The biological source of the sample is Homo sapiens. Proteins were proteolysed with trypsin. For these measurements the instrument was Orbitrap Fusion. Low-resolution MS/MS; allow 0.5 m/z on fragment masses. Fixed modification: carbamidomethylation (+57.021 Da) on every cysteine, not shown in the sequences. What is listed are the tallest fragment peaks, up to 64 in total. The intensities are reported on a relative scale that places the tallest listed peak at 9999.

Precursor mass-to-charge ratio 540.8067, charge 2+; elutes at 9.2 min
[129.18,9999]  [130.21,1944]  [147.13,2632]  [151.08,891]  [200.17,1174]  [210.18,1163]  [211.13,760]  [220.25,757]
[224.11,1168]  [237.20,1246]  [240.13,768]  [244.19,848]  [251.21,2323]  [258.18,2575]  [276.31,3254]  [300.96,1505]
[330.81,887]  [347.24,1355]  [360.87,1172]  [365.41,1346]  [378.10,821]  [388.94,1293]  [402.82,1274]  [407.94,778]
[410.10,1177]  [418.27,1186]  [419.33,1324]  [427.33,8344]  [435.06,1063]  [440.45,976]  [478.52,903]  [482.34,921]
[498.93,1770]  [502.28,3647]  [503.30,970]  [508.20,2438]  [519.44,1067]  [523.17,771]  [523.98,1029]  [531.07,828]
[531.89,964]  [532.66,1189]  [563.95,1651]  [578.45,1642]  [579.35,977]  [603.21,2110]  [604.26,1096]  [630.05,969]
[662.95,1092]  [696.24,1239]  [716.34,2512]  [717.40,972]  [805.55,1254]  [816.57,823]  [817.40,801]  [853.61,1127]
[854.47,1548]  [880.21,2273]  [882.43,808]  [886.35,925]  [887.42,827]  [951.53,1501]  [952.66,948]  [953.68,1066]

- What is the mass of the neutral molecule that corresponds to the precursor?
  Multiplying (m/z − 1.00728) by 2 gives a neutral mass of 1079.599 Da.

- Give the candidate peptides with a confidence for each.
  TGRYTLIEK (confident)

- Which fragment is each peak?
  - y1-H2O, 129.18
- y1, 147.13
- y2, 276.31
- y4, 502.28
- y4 iso1, 503.30
- parent-H2O 2+, 531.89
- y5, 603.21
- y5 iso1, 604.26
- b7, 805.55

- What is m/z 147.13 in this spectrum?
  The peak at m/z 147.13 belongs to y1, i.e. the last residue (K), charge 1+.

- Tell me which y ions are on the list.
  y1, y2, y4 and y5.